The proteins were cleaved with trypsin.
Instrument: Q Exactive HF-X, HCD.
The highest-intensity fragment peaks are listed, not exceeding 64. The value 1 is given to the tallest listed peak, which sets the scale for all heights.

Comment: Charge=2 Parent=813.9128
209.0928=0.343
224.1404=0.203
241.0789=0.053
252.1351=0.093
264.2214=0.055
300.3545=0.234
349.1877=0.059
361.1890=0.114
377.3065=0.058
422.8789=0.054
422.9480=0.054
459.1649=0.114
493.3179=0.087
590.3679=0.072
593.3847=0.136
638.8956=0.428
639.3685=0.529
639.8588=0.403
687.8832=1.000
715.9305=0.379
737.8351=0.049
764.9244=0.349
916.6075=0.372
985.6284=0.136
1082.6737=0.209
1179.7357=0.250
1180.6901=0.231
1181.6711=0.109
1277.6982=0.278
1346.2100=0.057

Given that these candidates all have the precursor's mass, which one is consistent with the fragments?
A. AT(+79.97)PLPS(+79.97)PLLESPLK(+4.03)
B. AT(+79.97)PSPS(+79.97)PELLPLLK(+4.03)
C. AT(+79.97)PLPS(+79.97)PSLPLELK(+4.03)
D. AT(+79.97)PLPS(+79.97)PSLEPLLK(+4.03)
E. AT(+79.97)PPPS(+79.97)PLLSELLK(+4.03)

Answer: E
Matching b and y ions: 4 for A, 5 for B, 4 for C, 5 for D and 7 for E.

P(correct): 99%
Identified fragments: 264.2214 y2 | 377.3065 y3 | 593.3847 y5 | 916.6075 y8 | 1277.6982 y11 | 639.3685 y11++ | 687.8832 y12++ | 985.6284 y9-H3PO4 | 493.3179 y9-H3PO4++ | 1082.6737 y10-H3PO4 | 1179.7357 y11-H3PO4 | 590.3679 y11-H3PO4++ | 638.8956 y12-H3PO4++ | 252.1351 b3-H3PO4 | 349.1877 b4-H3PO4 | 764.9244 p-H3PO4++ | 459.1649 int. PPPS(+79.97)